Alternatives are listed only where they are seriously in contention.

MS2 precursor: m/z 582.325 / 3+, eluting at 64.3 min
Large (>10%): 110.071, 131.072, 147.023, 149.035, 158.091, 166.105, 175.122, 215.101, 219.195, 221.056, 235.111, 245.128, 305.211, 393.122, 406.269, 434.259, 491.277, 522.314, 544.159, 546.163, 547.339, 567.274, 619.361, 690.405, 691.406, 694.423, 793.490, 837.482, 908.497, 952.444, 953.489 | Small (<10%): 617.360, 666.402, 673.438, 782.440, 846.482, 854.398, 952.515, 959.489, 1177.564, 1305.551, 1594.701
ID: (itraq8)-EIFVDFAPFLSR
Estimated probability: 0.99
Mods: an iTRAQ 8-plex tag on the N-terminus
Molecular formula: C77[13C]7H125N18[15N]O21
Explained intensity: 55%
Bond coverage: 9 of 11
Fragment assignments: 175.122 is y1 +R; 522.314 is y4 +FLS; 619.361 is y5 +P; 690.405 is y6 +A; 837.482 is y7 +F; 952.515 is y8 +D; 434.259 is b1 +(itraq8)-E; 547.339 is b2 +I; 694.423 is b3 +F; 793.490 is b4 +V; 908.497 is b5 +D; 158.091 is y1-NH3; 245.128 is y2-NH3; 406.269 is a1; 666.402 is a3

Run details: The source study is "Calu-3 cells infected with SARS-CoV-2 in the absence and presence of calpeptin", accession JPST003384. Organism: Homo sapiens. The sample: strain: Calu-3; material: cells. Protease used: trypsin. Acquired on TripleTOF 5600.